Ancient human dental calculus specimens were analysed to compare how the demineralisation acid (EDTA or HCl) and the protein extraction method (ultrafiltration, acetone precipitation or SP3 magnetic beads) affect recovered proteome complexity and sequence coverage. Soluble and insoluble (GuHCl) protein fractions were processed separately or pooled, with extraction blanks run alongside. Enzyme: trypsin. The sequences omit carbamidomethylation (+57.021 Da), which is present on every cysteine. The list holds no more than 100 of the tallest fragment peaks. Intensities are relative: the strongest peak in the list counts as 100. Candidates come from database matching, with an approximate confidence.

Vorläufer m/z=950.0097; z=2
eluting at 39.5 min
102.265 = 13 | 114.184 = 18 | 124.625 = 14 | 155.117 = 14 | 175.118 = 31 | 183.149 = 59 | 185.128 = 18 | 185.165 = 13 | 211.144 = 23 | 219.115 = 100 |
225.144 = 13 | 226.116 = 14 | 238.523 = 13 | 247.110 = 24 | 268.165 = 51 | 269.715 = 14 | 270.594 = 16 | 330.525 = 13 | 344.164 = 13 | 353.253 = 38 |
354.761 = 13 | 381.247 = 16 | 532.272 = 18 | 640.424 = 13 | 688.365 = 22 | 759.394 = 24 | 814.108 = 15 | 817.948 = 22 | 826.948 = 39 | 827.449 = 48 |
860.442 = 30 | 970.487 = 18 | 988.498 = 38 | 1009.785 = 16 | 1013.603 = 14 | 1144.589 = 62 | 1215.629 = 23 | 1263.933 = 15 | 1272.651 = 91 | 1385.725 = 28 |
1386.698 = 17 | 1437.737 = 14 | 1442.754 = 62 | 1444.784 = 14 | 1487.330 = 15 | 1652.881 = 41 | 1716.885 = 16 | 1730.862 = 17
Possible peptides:
1) M(+15.99)VPIGLGAGVQTAGVEIN(+0.98)R, 85%
Mods: oxidation on M1 and deamidation on N18
Precursor mass error: +6.2 ppm
Explained intensity: 69%
Backbone bonds with an ion: 13 of 18
Order not shown by the fragments: M1-V2, G9-V10, G14-V15, E16-N18
Ions assigned:
mz,ion
175.118,y1
532.272,y4
688.365,y6
759.394,y7
860.442,y8
988.498,y9
1144.589,y11
1215.629,y12
1272.651,y13
1385.725,y14
1442.754,y15
1652.881,y17
826.948,y17²⁺
247.110,b2
344.164,b3
970.487,y9-H2O
817.948,y17-H2O²⁺
219.115,a2
183.149,internal PI-CO
211.144,internal PI
268.165,internal PIG
381.247,internal PIGL
827.449,y17²⁺ isotope